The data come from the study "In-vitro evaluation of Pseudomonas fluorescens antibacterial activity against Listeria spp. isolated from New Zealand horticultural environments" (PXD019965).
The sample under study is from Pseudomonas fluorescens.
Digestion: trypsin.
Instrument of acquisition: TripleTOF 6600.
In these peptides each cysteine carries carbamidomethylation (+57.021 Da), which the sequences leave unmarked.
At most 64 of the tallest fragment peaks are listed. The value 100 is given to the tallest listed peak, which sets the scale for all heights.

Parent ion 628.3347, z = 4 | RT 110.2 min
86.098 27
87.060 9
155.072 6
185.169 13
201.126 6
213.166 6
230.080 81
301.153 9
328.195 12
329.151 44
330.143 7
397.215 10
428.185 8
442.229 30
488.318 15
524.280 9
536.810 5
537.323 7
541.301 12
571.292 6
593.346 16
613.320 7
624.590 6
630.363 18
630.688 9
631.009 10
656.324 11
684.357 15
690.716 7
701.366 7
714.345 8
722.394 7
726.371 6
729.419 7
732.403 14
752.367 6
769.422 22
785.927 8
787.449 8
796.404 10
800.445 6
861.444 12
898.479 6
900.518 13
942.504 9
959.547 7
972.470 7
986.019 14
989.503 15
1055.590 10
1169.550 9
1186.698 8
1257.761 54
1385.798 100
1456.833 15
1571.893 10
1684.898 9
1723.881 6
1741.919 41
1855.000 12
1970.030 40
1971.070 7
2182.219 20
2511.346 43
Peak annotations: 488.32 [y4]; 732.40 [y6]; 536.81 [y9^2]; 593.35 [y10^2]; 1385.80 [y12]; 1456.83 [y13]; 785.93 [y14^2]; 524.28 [y14^3]; 1684.90 [y15]; 1741.92 [y16]; 1855.00 [y17]; 1970.03 [y18]; 2182.22 [y20]; 230.08 [b2]; 329.15 [b3]; 442.23 [b4]; 541.30 [b5]; 656.32 [b6]; 769.42 [b7]; 942.50 [y8-NH3]; 1055.59 [y9-NH3]; 1723.88 [y16-H2O]; 301.15 [a3]; 86.10 [imm L/I]
Candidates:
- DNVIVDLGNNAEALLAREDIISR (firm)
PTMs: none
Share of listed intensity explained: 57%
Cleavages seen: 14 of 22
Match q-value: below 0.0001
Species: Pseudomonas fluorescens
Observed mass: 2509.310 Da